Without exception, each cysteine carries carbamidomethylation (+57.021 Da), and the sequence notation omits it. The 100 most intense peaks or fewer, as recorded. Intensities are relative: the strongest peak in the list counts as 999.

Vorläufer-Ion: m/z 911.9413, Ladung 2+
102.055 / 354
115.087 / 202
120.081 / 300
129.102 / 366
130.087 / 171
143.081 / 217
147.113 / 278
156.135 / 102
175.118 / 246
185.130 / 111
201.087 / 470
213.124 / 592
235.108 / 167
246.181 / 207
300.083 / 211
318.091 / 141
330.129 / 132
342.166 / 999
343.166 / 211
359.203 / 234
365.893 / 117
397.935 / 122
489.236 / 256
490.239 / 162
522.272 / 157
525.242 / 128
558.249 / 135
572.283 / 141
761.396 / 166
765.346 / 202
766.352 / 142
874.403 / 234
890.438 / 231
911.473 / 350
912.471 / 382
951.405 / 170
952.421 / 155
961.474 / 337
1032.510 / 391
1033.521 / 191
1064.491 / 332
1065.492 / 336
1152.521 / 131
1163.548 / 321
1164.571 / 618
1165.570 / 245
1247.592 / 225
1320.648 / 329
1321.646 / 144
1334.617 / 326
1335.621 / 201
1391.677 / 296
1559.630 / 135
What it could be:
  [+27.9949]-LAEFSSQAAEEEEKVK (0.85)
Theoretical neutral mass: 1821.8632 Da | Backbone bonds with an ion: 10 of 15 | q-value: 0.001 | Protein: Myosin-14 (MYH14, Q7Z406) | Measured neutral mass: 1821.868 Da
Marked peaks: Imm-E at 102.055 | int AA-CO at 115.087 | Imm-F at 120.081 | y1-H2O at 129.102 | y1-NH3 at 130.087 | int AA at 143.081 | y1 at 147.113 | a2 at 185.130 | int AE at 201.087 | b2 at 213.124 | y2 at 246.181 | int AEE at 330.129 | b3 at 342.166 | b4 at 489.236 | b4 isotope at 490.239 | b5-H2O at 558.249 | y10-NH3++ at 572.283 | y6 at 761.396 | y7 at 890.438 | y8 at 961.474 | y9 at 1032.510 | y9 isotope at 1033.521 | y11 at 1247.592 | y12 at 1334.617 | y12 isotope at 1335.621

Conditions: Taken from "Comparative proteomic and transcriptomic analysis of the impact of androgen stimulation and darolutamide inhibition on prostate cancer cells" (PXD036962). organism=Homo sapiens. Conditions of this sample: strain: VCaP; material: prostate cancer cell line. Enzyme: trypsin. The fragmentation method was HCD, and the measurements were made on Q Exactive Plus.